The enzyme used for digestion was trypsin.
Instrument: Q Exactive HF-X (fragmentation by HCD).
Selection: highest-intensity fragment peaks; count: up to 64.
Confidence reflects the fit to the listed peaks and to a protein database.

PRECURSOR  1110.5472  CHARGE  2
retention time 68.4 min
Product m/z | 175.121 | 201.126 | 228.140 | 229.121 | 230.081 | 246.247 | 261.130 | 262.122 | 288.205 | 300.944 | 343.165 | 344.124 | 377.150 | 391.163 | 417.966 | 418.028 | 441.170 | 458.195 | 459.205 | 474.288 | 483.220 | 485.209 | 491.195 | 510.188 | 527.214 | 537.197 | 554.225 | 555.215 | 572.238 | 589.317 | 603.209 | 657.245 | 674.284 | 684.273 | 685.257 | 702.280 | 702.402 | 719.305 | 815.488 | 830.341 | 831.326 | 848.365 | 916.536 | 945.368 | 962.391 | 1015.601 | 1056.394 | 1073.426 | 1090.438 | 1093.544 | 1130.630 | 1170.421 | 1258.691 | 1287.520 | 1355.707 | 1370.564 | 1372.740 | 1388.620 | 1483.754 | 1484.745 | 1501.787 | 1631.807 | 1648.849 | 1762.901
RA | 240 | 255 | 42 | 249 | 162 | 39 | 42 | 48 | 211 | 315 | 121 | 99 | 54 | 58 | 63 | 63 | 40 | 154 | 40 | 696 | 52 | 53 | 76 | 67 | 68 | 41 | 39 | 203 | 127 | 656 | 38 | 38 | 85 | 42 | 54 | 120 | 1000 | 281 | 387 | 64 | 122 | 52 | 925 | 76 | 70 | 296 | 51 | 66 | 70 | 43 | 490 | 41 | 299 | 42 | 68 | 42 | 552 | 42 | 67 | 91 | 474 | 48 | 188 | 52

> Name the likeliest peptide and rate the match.
DLNDNFENQDVTILDWLR
Confidence: almost certain

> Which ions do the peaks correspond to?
{"y1": 175.12, "a2": 201.13, "b2": 229.12, "internal ND": 230.08, "internal NF": 262.12, "y2": 288.21, "b3": 343.17, "internal NDN": 344.12, "internal DNF": 377.15, "internal NFE": 391.16, "b4-NH3": 441.17, "b4": 458.20, "y3": 474.29, "internal NDNF": 491.20, "b5-H2O": 554.23, "b5-NH3": 555.22, "b5": 572.24, "y4": 589.32, "b6-NH3": 702.28, "y5": 702.40, "b6": 719.31, "y6": 815.49, "b7-H2O": 830.34, "b7-NH3": 831.33, "y7": 916.54, "b8-NH3": 945.37, "b8": 962.39, "y8": 1015.60, "b9-NH3": 1073.43, "y9": 1130.63, "y10": 1258.69, "b11-NH3": 1287.52, "y11-NH3": 1355.71, "y11": 1372.74, "y12-H2O": 1483.75, "y12-NH3": 1484.75, "y12": 1501.79, "y13-NH3": 1631.81, "y13": 1648.85, "y14": 1762.90}

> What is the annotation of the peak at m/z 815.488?
Ion: y6. m/z: 815.488. Corresponds to the last 6 residues (ILDWLR), charge 1+.